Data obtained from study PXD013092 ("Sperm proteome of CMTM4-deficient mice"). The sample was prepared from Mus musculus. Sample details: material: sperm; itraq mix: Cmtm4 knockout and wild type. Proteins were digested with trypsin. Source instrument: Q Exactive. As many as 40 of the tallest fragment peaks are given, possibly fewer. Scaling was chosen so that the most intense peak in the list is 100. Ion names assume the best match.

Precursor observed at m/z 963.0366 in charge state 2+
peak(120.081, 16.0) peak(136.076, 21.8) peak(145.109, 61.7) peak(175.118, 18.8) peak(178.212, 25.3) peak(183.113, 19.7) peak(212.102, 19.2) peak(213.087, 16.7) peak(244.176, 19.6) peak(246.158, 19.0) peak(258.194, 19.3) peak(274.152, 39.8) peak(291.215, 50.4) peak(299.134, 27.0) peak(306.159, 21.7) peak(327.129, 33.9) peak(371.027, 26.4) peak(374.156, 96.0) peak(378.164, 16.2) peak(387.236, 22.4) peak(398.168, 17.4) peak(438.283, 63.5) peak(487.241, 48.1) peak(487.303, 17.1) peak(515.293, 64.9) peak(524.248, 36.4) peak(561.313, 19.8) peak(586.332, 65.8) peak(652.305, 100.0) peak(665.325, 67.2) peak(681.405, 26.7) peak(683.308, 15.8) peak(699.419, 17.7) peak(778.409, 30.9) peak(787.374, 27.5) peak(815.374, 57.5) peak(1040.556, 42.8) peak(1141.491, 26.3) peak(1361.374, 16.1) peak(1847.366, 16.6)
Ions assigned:
b4 586.332
b3 515.293
y2 438.283
tag ion 145.109
y1 291.215
y8 1040.556
b1 274.152
y5 681.405
b2 387.236
y9-H2O 2+ 561.313
a1 246.158
b5 699.419
a3 487.303
imm F 120.081
ID: (itraq4)-ELQAISVPDFSGVFK(itraq4) 99%
Elemental formula: C84[13C]6H141N19[15N]2O25 | Monoisotopic mass: 1924.0549 Da | Explained intensity: 39% | Bond coverage: 9 of 14 | Measured neutral mass: 1924.059 Da | Order taken from the database: S6-V7, P8-F10, S11-V13